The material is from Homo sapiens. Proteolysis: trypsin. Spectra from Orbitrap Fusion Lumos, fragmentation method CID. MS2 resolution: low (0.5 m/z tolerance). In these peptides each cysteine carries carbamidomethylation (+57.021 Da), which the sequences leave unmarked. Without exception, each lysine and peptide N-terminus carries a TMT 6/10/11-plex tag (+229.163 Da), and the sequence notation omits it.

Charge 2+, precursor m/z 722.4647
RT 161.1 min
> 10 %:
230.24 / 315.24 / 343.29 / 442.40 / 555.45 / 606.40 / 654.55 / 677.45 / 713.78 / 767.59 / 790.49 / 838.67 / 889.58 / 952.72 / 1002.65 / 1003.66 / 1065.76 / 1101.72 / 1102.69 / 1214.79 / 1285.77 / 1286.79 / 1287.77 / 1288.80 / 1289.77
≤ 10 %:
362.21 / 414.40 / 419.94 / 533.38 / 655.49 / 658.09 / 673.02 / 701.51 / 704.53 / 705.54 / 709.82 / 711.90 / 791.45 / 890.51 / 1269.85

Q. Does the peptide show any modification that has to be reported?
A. Nope.

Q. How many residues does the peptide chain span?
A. The peptide has 11 residues.

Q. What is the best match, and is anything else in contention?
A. LVLVLANLFGR
Posterior probability: 99%

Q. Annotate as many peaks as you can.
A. 606.40 (y5), 677.45 (y6 +A), 790.49 (y7 +L), 889.58 (y8 +V), 1002.65 (y9 +L), 1101.72 (y10 +V), 343.29 (b1 +L), 442.40 (b2 +V), 555.45 (b3 +L), 654.55 (b4 +V), 767.59 (b5 +L), 838.67 (b6 +A), 952.72 (b7 +N), 1065.76 (b8 +L), 1269.85 (b10 +FG), 362.21 (y3-NH3), 315.24 (a1), 414.40 (a2), 713.78 (parent-H2O++), 655.49 (b4 isotope), 791.45 (y7 isotope), 890.51 (y8 isotope), 1003.66 (y9 isotope), 1102.69 (y10 isotope)

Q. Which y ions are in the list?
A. y5, y6, y7, y8, y9 and y10.

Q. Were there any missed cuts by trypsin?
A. No missed cleavages.

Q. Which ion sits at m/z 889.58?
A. m/z 889.58: y8, the last 8 residues (VLANLFGR), charge 1+.

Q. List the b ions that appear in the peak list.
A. b1, b2, b3, b4, b5, b6, b7, b8 and b10.